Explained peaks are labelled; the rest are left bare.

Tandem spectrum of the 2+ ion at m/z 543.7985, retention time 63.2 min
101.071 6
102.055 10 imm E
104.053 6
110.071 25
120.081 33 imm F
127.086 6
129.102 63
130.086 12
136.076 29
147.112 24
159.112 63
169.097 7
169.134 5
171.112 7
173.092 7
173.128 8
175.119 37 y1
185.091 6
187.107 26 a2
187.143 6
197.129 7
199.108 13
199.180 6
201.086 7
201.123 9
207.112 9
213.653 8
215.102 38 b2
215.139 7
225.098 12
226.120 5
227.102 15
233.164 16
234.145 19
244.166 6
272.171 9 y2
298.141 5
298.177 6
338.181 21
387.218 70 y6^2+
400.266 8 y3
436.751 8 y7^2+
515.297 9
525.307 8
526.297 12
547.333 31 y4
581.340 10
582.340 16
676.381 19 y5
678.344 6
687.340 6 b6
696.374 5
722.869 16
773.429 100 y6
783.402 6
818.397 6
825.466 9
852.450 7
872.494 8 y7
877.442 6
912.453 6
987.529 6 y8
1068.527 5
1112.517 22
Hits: {"VDVPEFKPR": 0.99}
PTMs: none; Formula: C50H79N13O14; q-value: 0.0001; Source protein: E1 ubiquitin-activating enzyme (DPMN_121144, A0A9D4JP70)

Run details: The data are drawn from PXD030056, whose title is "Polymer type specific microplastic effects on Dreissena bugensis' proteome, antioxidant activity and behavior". Sample species: Dreissena rostriformis bugensis. Sample details: material: digestive gland. Enzyme: trypsin. The data come from Q Exactive HF-X.